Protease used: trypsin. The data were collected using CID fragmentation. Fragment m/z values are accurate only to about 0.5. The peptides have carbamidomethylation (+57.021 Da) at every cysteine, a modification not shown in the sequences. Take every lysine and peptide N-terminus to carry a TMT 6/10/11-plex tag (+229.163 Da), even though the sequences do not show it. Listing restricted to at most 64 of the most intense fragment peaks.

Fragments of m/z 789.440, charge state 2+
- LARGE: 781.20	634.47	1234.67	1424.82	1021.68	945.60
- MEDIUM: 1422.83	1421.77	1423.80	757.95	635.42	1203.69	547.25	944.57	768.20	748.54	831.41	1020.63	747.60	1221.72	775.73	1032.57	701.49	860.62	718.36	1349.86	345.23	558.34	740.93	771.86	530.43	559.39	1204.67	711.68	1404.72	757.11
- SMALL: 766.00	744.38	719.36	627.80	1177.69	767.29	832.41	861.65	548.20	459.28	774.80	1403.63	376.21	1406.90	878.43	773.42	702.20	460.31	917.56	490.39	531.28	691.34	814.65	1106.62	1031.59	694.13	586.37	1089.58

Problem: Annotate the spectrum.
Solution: y1+ = 376.21; y2+ = 490.39; y3+ = 547.25; y4+ = 634.47; y5+ = 747.60; y6+ = 860.62; y7+ = 1020.63; b1+ = 345.23; b3+ = 459.28; b4+ = 558.34; b5+ = 718.36; b6+ = 831.41; b7+ = 944.57; b8+ = 1031.59; a4+ or y3-NH3+ = 530.43; y3+ isotope = 548.20; y4+ isotope = 635.42; b6+ isotope = 832.41; y6+ isotope = 861.65

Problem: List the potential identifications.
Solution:
1) DGGVCLLSGNK	0.99

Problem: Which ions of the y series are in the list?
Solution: y1, y2, y3, y4, y5, y6 and y7.